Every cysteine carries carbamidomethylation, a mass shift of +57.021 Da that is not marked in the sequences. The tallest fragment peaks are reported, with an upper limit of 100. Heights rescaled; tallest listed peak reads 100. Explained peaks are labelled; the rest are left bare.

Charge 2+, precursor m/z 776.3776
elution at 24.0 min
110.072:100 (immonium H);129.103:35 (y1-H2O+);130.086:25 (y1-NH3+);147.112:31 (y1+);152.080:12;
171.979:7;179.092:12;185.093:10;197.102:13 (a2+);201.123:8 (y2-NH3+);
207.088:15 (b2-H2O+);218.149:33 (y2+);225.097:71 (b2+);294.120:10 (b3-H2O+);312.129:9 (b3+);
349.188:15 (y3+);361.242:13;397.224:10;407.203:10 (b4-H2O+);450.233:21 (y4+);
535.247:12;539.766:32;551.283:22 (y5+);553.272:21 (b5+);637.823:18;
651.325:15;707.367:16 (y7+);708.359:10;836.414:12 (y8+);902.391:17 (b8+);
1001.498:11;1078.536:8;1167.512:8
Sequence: HSSIQYEGVTTMAK
Conf.: confident
Also possible: none
Formula: C66H106N18O23S; Error: +0.5 ppm; Bond coverage: 11 of 13; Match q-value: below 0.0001; Organism: Streptococcus pneumoniae; Measured neutral mass: 1550.741 Da

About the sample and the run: Species in the dataset: Streptococcus pneumoniae TIGR4 and Streptococcus pneumoniae D39. Sample details: strain: TIGR4; genotype: wild type; material: cell lysate; extract: size-exclusion fractions 4-5, >10 kDa, SDS-PAGE band. Proteins were subjected to digestion with trypsin. The instrument was Q Exactive HF.